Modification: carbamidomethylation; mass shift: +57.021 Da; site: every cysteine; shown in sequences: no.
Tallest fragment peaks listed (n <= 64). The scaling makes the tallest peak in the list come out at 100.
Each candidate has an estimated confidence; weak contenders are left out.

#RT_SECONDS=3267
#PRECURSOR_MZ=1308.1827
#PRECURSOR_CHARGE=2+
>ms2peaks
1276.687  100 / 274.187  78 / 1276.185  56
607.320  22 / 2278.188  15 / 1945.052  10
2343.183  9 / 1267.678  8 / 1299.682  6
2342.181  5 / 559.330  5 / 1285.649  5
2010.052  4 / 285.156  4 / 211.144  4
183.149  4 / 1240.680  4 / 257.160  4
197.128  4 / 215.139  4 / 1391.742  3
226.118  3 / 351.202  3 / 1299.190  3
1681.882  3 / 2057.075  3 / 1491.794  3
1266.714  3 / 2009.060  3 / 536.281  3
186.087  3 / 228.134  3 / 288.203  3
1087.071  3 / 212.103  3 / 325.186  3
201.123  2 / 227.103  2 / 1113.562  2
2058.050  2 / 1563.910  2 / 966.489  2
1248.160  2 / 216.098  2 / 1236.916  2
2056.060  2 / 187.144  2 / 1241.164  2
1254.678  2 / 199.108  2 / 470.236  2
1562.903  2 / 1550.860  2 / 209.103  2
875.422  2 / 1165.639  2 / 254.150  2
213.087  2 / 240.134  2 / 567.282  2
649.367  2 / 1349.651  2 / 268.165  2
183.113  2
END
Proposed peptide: NAVQGIAELITRPGM(ox)INVDFADVR (0.90)
Modified residues: oxidation on M15
Calculated mass: 2614.3537 Da
Precursor mass error: -1.1 ppm
Explained intensity: 74%
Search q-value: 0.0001
Organism: Aliivibrio salmonicida
Observed mass: 2614.351 Da
Annotated peaks:
186.087 b2
257.160 a3
274.187 y2
285.156 b3
470.236 b5
607.320 y5
1266.714 b12
1276.185 parent-CH4SO^2
1276.687 parent-CH4SO^2 M+1
1285.649 y12-CH4SO
1299.190 parent-H2O^2
1299.682 parent-NH3^2
1349.651 y12
1945.052 b19-CH4SO
2009.060 b19
2010.052 b19 M+1
2278.188 b22-CH4SO
2342.181 b22
2343.183 b22 M+1

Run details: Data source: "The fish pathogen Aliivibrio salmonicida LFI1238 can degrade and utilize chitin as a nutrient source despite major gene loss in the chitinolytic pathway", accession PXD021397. The biological material was derived from Aliivibrio salmonicida LFI1238. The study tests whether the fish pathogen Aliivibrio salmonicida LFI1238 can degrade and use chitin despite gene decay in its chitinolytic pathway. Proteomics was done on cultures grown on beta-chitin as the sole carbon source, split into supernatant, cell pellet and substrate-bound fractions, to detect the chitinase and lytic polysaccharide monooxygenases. Sample details: strain: LFI1238; medium: minimal medium with 1% beta-chitin as sole carbon source; time: mid-exponential phase. Protease for the digest: trypsin. These are HCD spectra acquired on Q Exactive.